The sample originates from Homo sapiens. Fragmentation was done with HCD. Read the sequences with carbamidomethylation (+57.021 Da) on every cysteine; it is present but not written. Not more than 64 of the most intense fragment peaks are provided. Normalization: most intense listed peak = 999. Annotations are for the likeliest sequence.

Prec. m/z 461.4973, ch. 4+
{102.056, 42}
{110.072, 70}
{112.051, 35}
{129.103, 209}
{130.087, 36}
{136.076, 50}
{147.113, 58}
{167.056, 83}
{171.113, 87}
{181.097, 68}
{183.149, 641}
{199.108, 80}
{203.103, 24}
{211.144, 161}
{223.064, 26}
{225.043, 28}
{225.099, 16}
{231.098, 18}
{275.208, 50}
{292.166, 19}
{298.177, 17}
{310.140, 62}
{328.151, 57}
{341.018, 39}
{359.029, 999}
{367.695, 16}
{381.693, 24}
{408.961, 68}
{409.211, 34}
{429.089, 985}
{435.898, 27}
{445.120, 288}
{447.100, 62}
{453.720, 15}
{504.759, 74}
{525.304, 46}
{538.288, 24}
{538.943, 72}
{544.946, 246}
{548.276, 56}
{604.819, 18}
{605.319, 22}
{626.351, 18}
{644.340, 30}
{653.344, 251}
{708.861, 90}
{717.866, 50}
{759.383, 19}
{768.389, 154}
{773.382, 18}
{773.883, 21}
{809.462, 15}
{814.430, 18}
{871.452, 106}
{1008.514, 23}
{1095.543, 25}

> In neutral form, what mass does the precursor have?
Computed: 1841.960 Da. Method: (m/z − 1.00728) × 4.

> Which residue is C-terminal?
K, lysine.

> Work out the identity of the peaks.
147.113 [y1], 275.208 [y2], 525.304 [y4], 626.351 [y5], 814.430 [y7], 871.452 [y8], 1008.514 [y9], 504.759 [y9++], 1095.543 [y10], 548.276 [y10++], 604.819 [y11++], 653.344 [y12++], 435.898 [y12+++], 717.866 [y13++], 768.389 [y14++], 544.946 [y15+++], 408.961 [y15++++], 211.144 [b2], 538.288 [b5], 129.103 [y1-H2O], 130.087 [y1-NH3], 644.340 [y12-H2O++], 708.861 [y13-H2O++], 759.383 [y14-H2O++], 183.149 [a2], 298.177 [int PLS], 310.140 [int PTE-H2O], 328.151 [int PTE], 102.056 [imm. E], 110.072 [imm. H], 136.076 [imm. Y], 409.211 [y15++++ isotope], 605.319 [y11++ isotope]

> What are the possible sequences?
PIPTEPLSHGSTTSYKK (confident)